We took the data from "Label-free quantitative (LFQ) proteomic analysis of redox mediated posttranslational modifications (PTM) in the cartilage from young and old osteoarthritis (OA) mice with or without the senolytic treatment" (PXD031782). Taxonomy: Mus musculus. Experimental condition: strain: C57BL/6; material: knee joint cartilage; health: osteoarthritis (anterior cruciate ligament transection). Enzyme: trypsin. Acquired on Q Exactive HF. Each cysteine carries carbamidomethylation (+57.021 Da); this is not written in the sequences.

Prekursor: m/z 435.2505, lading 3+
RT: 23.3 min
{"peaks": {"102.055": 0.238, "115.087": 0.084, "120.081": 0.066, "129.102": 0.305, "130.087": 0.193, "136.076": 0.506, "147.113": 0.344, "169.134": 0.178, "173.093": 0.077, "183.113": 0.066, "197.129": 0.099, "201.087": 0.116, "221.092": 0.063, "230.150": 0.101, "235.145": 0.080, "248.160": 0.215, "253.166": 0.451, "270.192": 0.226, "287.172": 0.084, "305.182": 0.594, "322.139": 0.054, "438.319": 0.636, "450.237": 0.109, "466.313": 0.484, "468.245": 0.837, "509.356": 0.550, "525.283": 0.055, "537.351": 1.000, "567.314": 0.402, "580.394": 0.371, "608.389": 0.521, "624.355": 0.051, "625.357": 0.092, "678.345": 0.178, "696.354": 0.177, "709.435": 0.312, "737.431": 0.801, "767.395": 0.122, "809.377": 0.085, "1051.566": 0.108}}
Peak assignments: b5 537.351, y4 468.245, b7 737.431, a4 438.319, y3 305.182, a5 509.356, b6 608.389, Y immonium 136.076, b4 466.313, b2-NH3 253.166, y5 567.314, a6 580.394, y1 147.113, a7 709.435, y1-H2O 129.102, E immonium 102.055, b2 270.192, y2 248.160, y1-NH3 130.087, internal-PV-CO 169.134, y6-H2O 678.345, y6 696.354, y7 767.395, internal-AE 201.087, y4-H2O 450.237, y2-H2O 230.150, internal-PV 197.129, y3-H2O 287.172, internal-AE-CO 173.093, internal-YG 221.092, internal-YGT 322.139
Peptide candidates:
1. LRPVAAEVYGTK (prob. 99%)
Modifications: none
Chemical formula: C59H98N16O17
Monoisotopic mass: 1302.7296 Da
Explained intensity: 94%
Protein match: Lactotransferrin (Ltf, P08071)
Protein positions: 92-103
Protein's organism: Mus musculus